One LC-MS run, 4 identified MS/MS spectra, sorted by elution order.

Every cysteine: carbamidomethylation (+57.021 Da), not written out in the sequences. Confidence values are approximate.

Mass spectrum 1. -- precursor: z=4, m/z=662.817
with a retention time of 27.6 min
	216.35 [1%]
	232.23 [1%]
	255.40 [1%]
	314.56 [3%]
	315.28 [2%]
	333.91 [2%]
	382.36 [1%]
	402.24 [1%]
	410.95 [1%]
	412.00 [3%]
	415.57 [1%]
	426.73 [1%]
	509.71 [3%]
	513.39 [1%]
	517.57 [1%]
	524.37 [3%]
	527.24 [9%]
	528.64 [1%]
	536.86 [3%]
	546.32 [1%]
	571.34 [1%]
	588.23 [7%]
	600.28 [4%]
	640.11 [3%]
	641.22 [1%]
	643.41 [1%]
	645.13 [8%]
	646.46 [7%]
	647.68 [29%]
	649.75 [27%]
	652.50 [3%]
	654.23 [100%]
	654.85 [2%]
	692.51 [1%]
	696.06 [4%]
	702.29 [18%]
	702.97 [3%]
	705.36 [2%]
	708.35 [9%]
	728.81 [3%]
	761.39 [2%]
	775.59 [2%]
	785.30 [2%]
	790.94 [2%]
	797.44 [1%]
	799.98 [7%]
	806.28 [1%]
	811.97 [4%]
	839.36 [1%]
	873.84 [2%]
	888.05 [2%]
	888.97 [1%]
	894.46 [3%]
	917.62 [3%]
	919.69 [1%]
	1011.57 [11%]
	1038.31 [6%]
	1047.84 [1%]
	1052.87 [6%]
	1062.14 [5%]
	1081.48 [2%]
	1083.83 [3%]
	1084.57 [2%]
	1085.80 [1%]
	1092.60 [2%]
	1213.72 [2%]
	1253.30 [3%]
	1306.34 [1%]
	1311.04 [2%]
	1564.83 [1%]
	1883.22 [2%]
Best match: SQVQESVSNDTMVKPDSSTTPTPGR
Estimated probability: 90%
Bond coverage: 6 of 24
Residues whose order the peaks leave open: S1-Q2, V3-T11, V13-P15, D16-T19, P21-R25
Assigned peaks:
527.24: y_5+
314.56: y_6++
509.71: y_10++
811.97: y_23+++
588.23: b_11++
654.23: b_12++

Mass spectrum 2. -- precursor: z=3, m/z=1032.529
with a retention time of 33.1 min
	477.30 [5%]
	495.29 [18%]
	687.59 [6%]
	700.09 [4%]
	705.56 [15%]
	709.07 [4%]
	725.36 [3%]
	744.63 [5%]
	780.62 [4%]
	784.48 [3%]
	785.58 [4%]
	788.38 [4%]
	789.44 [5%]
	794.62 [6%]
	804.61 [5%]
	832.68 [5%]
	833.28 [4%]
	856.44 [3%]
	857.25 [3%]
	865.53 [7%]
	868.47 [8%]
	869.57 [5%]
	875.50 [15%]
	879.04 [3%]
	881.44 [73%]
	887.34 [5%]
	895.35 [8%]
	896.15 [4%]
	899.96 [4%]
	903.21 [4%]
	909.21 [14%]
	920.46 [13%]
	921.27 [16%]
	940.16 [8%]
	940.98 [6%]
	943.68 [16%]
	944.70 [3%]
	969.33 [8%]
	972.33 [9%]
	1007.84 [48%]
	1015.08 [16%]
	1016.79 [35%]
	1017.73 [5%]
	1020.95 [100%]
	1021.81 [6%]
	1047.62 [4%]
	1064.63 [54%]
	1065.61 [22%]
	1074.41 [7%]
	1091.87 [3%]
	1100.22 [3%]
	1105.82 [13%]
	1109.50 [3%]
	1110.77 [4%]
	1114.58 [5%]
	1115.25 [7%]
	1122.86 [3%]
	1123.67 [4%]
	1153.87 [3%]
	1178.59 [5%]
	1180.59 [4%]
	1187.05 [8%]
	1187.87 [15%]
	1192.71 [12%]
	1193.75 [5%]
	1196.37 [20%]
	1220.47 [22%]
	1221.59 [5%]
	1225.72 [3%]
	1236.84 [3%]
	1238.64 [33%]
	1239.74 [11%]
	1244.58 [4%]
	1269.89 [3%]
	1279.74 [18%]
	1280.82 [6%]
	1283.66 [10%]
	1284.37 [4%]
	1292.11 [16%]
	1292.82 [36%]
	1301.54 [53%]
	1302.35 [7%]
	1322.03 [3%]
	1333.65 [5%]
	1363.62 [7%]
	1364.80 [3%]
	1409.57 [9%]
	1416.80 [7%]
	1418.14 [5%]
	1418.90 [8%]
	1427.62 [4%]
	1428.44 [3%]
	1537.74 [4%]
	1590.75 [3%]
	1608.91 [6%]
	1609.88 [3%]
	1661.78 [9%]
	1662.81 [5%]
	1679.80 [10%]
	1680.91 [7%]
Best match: ELPDANTRPEDLWAAHSKPVYPLPHNK
Estimated probability: 99%
Bond coverage: 13 of 26
Residues whose order the peaks leave open: E1-D4, A5-R8, P9-E10, L12-W13, P19-V20, P22-L23, P24-K27
Assigned peaks:
495.29: y_4+
705.56: y_6+
868.47: y_7+
1064.63: y_9+
1192.71: y_10+
1279.74: y_11+
1416.80: y_12+
744.63: y_13++
1100.22: y_19++
881.44: y_23+++
1123.67: b_10+
1238.64: b_11+
1537.74: b_13+
1608.91: b_14+
1679.80: b_15+
909.21: b_16++
1016.79: b_18++
1114.58: b_20++
1196.37: b_21++
1301.54: b_23++
477.30: y_4-H2O+
1047.62: y_9-NH3+
920.46: y_16-H2O++
1333.65: b_12-H2O+
1590.75: b_14-H2O+
1661.78: b_15-H2O+
943.68: b_17-H2O++
1105.82: b_20-H2O++
1187.05: b_21-H2O++
1292.11: b_23-H2O++
1409.57: b_25-H2O++ or b_25-NH3++
869.57: y_7+ iso1
1065.61: y_9+ iso1
1193.75: y_10+ iso1
1239.74: b_11+ iso1
1280.82: y_11+ iso1
1609.88: b_14+ iso1
1680.91: b_15+ iso1

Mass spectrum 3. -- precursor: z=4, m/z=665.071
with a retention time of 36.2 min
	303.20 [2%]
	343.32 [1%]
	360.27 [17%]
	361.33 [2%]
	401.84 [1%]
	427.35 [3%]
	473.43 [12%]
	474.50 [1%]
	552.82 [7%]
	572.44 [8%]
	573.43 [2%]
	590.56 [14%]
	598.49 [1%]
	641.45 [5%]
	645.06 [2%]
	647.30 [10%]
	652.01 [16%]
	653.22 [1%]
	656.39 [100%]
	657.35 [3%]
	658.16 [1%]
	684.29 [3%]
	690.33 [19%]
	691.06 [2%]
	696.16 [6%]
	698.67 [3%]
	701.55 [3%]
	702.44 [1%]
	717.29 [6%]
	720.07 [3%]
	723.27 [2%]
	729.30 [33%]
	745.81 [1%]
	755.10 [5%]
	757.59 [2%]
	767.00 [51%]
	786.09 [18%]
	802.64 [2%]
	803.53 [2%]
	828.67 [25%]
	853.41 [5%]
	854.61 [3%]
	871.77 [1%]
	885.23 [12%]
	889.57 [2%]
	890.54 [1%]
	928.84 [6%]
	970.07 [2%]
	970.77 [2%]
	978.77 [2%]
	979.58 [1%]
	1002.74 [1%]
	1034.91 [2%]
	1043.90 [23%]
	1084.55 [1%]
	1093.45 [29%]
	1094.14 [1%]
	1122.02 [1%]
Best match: HEDLLRM[+15.9949]EPEELM[+15.9949]LSTEVIGQR
Estimated probability: 95%
Bond coverage: 9 of 21
Residues whose order the peaks leave open: H1-E11, M13-L14, Q21-R22
Assigned peaks:
303.20: y_2+
360.27: y_3+
473.43: y_4+
572.44: y_5+
701.55: y_6+
802.64: y_7+
889.57: y_8+
698.67: b_11++
755.10: b_12++
885.23: b_14++
928.84: b_15++
1043.90: b_17++
1093.45: b_18++
729.30: b_18+++
767.00: b_19+++
786.09: b_20+++
590.56: b_14+++ or b_5-H2O+
828.67: b_13++ or b_21+++
361.33: y_3+ iso1
474.50: y_4+ iso1
573.43: y_5+ iso1
702.44: y_6+ iso1
890.54: y_8+ iso1

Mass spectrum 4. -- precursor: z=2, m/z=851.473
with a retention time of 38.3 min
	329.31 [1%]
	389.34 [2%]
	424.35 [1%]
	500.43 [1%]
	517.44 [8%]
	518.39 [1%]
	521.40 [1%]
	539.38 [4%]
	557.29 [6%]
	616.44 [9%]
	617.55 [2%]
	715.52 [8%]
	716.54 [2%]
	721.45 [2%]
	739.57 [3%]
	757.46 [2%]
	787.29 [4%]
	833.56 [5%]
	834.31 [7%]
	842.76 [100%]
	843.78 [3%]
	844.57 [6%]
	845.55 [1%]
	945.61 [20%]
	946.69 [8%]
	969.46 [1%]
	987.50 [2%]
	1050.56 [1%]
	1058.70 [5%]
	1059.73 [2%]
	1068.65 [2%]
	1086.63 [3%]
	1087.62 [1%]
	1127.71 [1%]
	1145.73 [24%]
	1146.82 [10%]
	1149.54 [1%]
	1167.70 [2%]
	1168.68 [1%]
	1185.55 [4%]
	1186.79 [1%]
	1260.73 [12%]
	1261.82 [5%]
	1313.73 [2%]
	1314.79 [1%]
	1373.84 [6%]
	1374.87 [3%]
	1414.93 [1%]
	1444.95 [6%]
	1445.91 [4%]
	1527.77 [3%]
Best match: EKALDSITEVVQTIR
Estimated probability: 99%
Bond coverage: 13 of 14
Residues whose order the peaks leave open: T13-I14
Assigned peaks:
389.34: y_3+
517.44: y_4+
616.44: y_5+
715.52: y_6+
844.57: y_7+
945.61: y_8+
1058.70: y_9+
1145.73: y_10+
1260.73: y_11+
1373.84: y_12+
1444.95: y_13+
787.29: y_14++
557.29: b_5+
757.46: b_7+
987.50: b_9+
1086.63: b_10+
1313.73: b_12+
1527.77: b_14+
1127.71: y_10-H2O+
424.35: b_4-H2O+
539.38: b_5-H2O+
739.57: b_7-H2O+
1068.65: b_10-H2O+
1167.70: b_11-H2O+
842.76: p-H2O++
518.39: y_4+ iso1
617.55: y_5+ iso1
716.54: y_6+ iso1
845.55: y_7+ iso1
946.69: y_8+ iso1
1059.73: y_9+ iso1
1087.62: b_10+ iso1
1146.82: y_10+ iso1
1261.82: y_11+ iso1
1314.79: b_12+ iso1
1374.87: y_12+ iso1
1445.91: y_13+ iso1

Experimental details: The origin of the sample is Arabidopsis thaliana. The protease here was trypsin. Fragment spectra were generated by CID and measured on LTQ Orbitrap. Expect fragment mass errors of up to 0.5 m/z.